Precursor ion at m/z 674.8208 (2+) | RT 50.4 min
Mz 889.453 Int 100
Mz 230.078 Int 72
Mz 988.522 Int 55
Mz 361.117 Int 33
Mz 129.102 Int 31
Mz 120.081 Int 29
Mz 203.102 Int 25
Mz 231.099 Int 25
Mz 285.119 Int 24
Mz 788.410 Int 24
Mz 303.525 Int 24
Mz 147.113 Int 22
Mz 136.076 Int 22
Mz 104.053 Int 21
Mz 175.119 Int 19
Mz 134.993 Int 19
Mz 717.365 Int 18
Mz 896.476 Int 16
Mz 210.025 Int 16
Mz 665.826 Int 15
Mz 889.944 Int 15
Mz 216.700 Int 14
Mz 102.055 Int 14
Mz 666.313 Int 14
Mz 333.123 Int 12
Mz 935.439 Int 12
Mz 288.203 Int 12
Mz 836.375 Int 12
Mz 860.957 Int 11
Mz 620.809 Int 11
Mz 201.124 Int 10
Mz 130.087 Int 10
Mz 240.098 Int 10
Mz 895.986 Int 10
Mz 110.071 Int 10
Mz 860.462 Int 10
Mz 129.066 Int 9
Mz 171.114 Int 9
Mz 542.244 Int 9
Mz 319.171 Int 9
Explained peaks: 102.06 [imm E], 104.05 [imm M], 175.12 [y1], 201.12 [internal-VT], 230.08 [b3], 288.20 [y2], 333.12 [a4], 361.12 [b4], 666.31 [parent-NH3^2], 717.37 [y5], 788.41 [y6], 889.45 [y7], 988.52 [y8]
Top candidate: DGGMVTANWELR
Estimated probability: 99%
PTMs: none
Elemental formula: C57H89N17O19S
Calculated mass: 1347.6241 Da
Error: +2.2 ppm
Matched intensity: 49%
Bond coverage: 7 of 11
Precursor neutral mass: 1347.627 Da
Residues whose order the peaks leave open: D1-G3, N8-E10

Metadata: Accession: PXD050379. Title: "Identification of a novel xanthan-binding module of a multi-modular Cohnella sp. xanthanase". Biological source: Cohnella sp. Proteins were proteolysed with trypsin. MS/MS on Q Exactive HF, fragmentation by HCD.